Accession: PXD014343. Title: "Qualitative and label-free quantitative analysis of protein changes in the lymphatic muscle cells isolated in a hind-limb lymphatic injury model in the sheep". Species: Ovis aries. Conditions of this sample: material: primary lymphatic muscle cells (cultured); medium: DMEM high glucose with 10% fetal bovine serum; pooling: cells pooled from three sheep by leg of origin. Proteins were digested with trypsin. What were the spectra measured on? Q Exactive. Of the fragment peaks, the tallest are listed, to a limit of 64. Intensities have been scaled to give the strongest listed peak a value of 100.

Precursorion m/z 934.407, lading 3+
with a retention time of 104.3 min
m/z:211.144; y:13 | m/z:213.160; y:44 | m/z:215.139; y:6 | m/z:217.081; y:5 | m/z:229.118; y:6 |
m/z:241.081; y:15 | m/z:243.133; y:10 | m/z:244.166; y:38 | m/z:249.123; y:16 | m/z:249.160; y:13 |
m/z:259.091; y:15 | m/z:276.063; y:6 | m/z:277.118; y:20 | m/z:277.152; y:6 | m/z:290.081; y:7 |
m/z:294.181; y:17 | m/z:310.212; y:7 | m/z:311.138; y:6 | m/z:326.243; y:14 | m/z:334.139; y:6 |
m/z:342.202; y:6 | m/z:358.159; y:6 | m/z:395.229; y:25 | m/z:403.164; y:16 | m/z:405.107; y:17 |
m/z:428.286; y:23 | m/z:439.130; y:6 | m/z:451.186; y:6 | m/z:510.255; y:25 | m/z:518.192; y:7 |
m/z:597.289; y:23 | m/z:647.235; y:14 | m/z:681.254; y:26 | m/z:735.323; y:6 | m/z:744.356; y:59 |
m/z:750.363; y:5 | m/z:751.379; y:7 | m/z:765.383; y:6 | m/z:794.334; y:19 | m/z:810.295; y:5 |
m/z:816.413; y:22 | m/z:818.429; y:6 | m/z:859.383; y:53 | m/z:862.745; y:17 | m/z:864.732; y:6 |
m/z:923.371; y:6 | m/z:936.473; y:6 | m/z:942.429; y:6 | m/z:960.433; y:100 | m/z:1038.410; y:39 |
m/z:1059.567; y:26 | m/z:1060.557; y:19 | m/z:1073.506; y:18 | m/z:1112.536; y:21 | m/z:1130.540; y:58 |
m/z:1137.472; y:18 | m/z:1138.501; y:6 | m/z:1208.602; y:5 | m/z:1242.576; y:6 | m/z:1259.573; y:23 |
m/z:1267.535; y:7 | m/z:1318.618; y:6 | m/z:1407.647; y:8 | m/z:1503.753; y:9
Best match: IYDC[Carbamidomethyl]ELEDVEEFEGLTDFSDTFK
Assignment confidence: secure
Modifications: carbamidomethylation on C4; Chemical formula: C124H177N25O47S; Cleavages seen: 16 of 22; Precursor neutral mass: 2800.199 Da; Order not shown by the fragments: I1-Y2, D3-E5, E10-F12, F22-K23
Annotated peaks: 215.139 [LT internal] | 217.081 [TD internal] | 229.118 [VE internal] | 241.081 [EE-H2O internal] | 243.133 [EL internal] | 249.123 [TF internal] | 249.160 [a2] | 259.091 [EE internal] | 276.063 [DC[Carbamidomethyl] internal] | 277.118 [EF internal] | 277.152 [b2] | 290.081 [C[Carbamidomethyl]E internal] | 294.181 [y2] | 334.139 [FEG internal] | 358.159 [LED internal] | 395.229 [y3] | 403.164 [C[Carbamidomethyl]EL internal] | 405.107 [DC[Carbamidomethyl]E internal] | 439.130 [YDC[Carbamidomethyl] internal] | 510.255 [y4] | 518.192 [DC[Carbamidomethyl]EL internal] | 597.289 [y5] | 681.254 [b5] | 744.356 [y6] | 794.334 [b6] | 859.383 [y7] | 923.371 [b7] | 942.429 [y8-H2O] | 960.433 [y8] | 1038.410 [b8] | 1073.506 [y9] | 1112.536 [y10-H2O] | 1130.540 [y10] | 1137.472 [b9] | 1259.573 [y11]